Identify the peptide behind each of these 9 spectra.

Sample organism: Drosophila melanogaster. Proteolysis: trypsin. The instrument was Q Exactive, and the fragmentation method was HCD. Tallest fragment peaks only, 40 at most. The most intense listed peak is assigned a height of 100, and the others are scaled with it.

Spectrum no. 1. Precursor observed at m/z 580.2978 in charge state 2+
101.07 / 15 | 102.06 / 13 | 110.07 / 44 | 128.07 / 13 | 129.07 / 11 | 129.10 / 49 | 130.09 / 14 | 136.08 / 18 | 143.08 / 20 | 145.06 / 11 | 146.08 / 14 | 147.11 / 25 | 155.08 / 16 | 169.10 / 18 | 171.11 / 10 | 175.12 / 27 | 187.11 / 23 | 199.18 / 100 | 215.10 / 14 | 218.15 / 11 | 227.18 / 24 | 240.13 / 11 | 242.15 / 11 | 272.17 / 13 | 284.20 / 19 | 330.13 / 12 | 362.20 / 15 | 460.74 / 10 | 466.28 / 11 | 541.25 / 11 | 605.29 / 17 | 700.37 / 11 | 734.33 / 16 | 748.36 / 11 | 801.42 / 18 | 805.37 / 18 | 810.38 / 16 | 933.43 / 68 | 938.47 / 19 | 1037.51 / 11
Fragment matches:
102.06	imm E
129.10	y1-H2O
130.09	y1-NH3
147.11	y1
199.18	a2
227.18	b2
242.15	internal LGA
284.20	b3
362.20	y3
605.29	y5
734.33	y6
805.37	y7
933.43	y9
Top candidate: LLGAAENENTK
Conf.: strong
Lower-ranked matches: none in contention
Elemental formula: C48H82N14O19
Explained intensity: 48%
Order not fixed by the main ion series: N7-E8, N9-T10

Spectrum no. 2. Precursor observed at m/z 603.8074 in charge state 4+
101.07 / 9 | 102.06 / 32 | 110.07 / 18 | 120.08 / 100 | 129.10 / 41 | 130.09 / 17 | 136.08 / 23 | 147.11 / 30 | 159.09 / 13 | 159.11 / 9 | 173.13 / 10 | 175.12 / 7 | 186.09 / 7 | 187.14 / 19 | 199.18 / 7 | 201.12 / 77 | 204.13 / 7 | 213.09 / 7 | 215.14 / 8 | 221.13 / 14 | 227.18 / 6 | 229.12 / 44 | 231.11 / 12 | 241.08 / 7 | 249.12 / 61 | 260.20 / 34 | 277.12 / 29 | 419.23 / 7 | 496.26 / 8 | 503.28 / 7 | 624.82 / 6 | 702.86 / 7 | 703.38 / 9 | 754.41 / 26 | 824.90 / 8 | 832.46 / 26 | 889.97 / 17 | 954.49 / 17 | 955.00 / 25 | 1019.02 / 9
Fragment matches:
101.07	imm Q
102.06	imm E
110.07	imm H
120.08	imm F
129.10	y1-H2O
130.09	y1-NH3
147.11	y1
187.14	internal TL-CO
201.12	a2
215.14	internal TL
229.12	b2
249.12	internal EF-CO
260.20	y2
277.12	internal EF
503.28	y4
754.41	y13²⁺
889.97	y16²⁺
954.49	y17²⁺
955.00	y17²⁺+i
1019.02	y18²⁺
Top candidate: VEFEEDGVTLRPHAESLQDLK
Conf.: very strong
Lower-ranked matches: none in contention
Elemental formula: C105H166N28O37
Explained intensity: 75%
Order not fixed by the main ion series: V1-E2, D6-V8, T9-L17, Q18-D19

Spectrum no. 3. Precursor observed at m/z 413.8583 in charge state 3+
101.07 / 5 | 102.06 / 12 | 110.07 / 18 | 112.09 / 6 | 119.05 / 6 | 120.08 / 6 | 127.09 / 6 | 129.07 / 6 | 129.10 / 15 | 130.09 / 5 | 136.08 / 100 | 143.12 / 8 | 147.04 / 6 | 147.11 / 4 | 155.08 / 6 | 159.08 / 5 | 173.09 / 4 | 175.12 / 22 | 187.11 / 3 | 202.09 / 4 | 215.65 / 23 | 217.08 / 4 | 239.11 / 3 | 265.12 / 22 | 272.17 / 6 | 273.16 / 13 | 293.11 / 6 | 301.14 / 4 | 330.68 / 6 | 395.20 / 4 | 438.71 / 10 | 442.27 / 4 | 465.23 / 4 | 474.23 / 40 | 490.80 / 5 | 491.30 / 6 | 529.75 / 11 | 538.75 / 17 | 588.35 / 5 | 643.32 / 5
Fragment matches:
102.06	imm E
112.09	imm R-NH3
136.08	imm Y
159.08	internal AS
175.12	y1
215.65	y3²⁺
217.08	internal SE
265.12	a2
273.16	y4²⁺
293.11	b2
330.68	y5²⁺
395.20	y6²⁺
438.71	y7²⁺
465.23	y8-H2O²⁺
474.23	y8²⁺
529.75	y9-H2O²⁺
538.75	y9²⁺
643.32	y5-NH3
Top candidate: YEASEDDVRR
Conf.: very strong
Lower-ranked matches: none in contention
Elemental formula: C50H78N16O21
Explained intensity: 70%
Order not fixed by the main ion series: V8-R9

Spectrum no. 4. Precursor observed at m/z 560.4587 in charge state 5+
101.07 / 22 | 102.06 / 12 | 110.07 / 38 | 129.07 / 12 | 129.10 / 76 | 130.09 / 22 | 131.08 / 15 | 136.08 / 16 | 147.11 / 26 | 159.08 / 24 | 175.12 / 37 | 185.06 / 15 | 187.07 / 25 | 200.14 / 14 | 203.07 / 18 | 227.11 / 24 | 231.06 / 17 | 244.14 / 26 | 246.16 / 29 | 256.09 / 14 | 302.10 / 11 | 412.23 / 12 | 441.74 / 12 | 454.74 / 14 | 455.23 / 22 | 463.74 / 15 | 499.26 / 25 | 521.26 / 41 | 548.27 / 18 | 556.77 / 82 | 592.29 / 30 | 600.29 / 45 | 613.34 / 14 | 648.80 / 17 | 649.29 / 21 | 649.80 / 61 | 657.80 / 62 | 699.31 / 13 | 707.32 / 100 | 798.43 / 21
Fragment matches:
101.07	imm Q
110.07	imm H
129.10	y1-H2O
130.09	y1-NH3
131.08	internal SA-CO
147.11	y1
159.08	internal SA
185.06	internal DS-H2O
187.07	internal DA
200.14	internal AK
203.07	internal DS
227.11	b2-NH3
231.06	internal DD
244.14	b2
302.10	internal DDA
412.23	b4
441.74	b8²⁺
454.74	y8-H2O²⁺
455.23	y8-NH3²⁺
463.74	y8²⁺
499.26	b9²⁺
521.26	y9²⁺
556.77	b10²⁺
592.29	b11²⁺
600.29	y11²⁺
613.34	y5
648.80	y12-H2O²⁺
649.29	y12-NH3²⁺
649.80	b12²⁺
657.80	y12²⁺
707.32	b13²⁺
798.43	y7
Top candidate: SRPAKNIDDDADDADSADQGQHNSKK
Conf.: very strong
Lower-ranked matches: none in contention
Elemental formula: C110H176N38O48
Explained intensity: 86%
Order not fixed by the main ion series: S1-R2, P3-A4, K5-D8, S16-A17, G20-Q21, H22-K25

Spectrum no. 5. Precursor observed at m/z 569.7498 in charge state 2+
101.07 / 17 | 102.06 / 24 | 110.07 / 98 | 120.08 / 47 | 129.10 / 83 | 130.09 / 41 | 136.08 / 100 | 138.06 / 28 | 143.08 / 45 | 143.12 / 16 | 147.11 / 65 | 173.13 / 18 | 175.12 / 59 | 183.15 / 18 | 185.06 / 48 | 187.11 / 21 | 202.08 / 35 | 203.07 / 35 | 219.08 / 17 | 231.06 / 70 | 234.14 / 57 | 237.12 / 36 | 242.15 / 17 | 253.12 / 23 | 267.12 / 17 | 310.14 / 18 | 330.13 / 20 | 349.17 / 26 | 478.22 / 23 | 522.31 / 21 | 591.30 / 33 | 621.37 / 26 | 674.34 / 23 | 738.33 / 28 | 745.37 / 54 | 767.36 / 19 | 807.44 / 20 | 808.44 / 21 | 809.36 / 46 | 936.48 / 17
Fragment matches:
102.06	imm E
129.10	y1-H2O
130.09	y1-NH3
147.11	y1
203.07	a2
231.06	b2
234.14	y2
330.13	b3
349.17	y3
478.22	y4
591.30	y5
674.34	y6-CH4SO
738.33	y6
745.37	y7-CH4SO
809.36	y7
Top candidate: DDVAM[Oxidation]LEDSK
Conf.: very strong
Lower-ranked matches: none in contention
Elemental formula: C45H75N11O21S
Explained intensity: 44%
Order not fixed by the main ion series: none

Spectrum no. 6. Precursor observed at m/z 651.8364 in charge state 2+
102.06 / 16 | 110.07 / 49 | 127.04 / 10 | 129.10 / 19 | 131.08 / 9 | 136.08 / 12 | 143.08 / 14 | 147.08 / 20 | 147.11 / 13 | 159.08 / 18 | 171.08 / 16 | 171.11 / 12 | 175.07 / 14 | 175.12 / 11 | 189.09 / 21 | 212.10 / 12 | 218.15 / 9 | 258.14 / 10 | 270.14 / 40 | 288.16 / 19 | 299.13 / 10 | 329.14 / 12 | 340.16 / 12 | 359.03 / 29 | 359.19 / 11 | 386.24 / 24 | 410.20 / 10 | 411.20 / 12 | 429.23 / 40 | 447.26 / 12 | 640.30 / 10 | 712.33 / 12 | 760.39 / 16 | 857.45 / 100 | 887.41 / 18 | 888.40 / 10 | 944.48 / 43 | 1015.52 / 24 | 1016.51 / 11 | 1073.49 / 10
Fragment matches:
129.10	y1-H2O
131.08	internal AS-CO
143.08	internal AA
147.11	y1
159.08	internal AS
171.08	b2-H2O
171.11	internal VA
189.09	b2
212.10	internal PGG
218.15	y2
258.14	internal VAS
270.14	b3-H2O
288.16	b3
299.13	internal SPGG
340.16	internal PGGQ
359.19	b4
411.20	internal PGGQA
429.23	y10²⁺
447.26	y5
760.39	y9
857.45	y10
944.48	y11
1015.52	y12
Top candidate: STVASPGGQASAAAK
Conf.: very strong
Lower-ranked matches: none in contention
Elemental formula: C53H91N17O21
Explained intensity: 64%
Order not fixed by the main ion series: S1-T2, G7-A10, S11-A13

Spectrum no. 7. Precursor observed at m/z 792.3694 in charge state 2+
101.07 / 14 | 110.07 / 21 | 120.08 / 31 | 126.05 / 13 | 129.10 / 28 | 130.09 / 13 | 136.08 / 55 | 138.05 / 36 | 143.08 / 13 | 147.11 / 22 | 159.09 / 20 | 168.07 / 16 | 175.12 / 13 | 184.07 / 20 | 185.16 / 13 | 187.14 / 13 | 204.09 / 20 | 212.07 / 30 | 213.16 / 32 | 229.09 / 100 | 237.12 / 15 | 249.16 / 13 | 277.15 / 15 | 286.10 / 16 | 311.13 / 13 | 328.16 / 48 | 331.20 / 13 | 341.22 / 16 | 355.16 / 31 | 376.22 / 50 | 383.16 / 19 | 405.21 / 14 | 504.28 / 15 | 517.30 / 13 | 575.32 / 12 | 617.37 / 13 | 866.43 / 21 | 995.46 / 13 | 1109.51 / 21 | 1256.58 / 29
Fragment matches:
101.07	imm Q
120.08	imm F
129.10	y1-H2O
130.09	y1-NH3
136.08	imm Y
147.11	y1
212.07	b2-NH3
229.09	b2
311.13	b3-NH3
328.16	b3
517.30	y4
866.43	y7
995.46	y8
1109.51	y9
1256.58	y10
Top candidate: NNVFNEGYEEQLK
Conf.: very strong
Lower-ranked matches: none in contention
Elemental formula: C69H102N18O25
Explained intensity: 49%
Order not fixed by the main ion series: G7-E9, E10-L12

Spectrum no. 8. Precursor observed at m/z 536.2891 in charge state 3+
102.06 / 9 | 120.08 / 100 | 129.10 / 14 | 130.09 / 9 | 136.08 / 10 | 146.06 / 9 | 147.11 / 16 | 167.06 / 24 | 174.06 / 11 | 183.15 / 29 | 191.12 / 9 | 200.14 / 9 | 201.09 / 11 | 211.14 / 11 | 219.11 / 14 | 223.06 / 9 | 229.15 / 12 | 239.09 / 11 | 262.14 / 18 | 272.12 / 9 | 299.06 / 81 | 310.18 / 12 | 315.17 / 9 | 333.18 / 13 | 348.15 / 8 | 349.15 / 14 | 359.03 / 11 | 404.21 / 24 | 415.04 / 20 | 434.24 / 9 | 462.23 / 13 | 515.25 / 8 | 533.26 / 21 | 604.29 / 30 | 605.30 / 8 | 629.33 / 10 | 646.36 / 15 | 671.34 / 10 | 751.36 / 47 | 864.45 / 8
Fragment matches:
102.06	imm E
120.08	imm F
129.10	y1-H2O
130.09	y1-NH3
147.11	y1
183.15	internal PI-CO
191.12	internal FA-CO
201.09	internal AE
211.14	internal PI
219.11	internal FA
262.14	y2
272.12	internal AEA
315.17	y3-H2O
333.18	y3
348.15	internal FAE
349.15	b3
404.21	y4
434.24	a4
462.23	b4
515.25	y5-H2O
533.26	y5
604.29	y6
629.33	b6-NH3
646.36	b6
751.36	y7
864.45	y8
Top candidate: FSNILAPIFAEAADK
Conf.: very strong
Lower-ranked matches: none in contention
Elemental formula: C75H115N17O22
Explained intensity: 67%
Order not fixed by the main ion series: F1-N3, L5-A6

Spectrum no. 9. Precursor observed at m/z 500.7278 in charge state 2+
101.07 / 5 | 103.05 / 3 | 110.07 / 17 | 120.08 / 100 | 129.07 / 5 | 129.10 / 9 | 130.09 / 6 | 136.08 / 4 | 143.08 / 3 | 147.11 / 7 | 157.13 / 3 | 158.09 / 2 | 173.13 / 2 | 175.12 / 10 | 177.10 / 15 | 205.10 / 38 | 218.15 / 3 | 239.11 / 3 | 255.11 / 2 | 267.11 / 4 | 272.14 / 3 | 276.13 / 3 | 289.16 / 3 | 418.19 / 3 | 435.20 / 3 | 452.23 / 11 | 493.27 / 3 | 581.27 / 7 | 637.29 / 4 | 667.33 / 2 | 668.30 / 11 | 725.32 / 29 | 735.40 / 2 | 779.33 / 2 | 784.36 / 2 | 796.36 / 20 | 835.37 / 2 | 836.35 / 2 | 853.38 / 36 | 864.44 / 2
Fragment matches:
101.07	internal GA-CO
120.08	imm F
129.07	internal GA
136.08	imm Y
158.09	y1-NH3
175.12	y1
177.10	a2
205.10	b2
272.14	y2-NH3
276.13	b3
289.16	y2
418.19	y8-H2O²⁺
435.20	y3-NH3
452.23	y3
581.27	y4
668.30	y5
725.32	y6
779.33	y7-NH3
796.36	y7
835.37	y8-H2O
836.35	y8-NH3
853.38	y8
Top candidate: FGAGSEYNR
Conf.: very strong
Lower-ranked matches: none in contention
Elemental formula: C43H61N13O15
Explained intensity: 80%
Order not fixed by the main ion series: none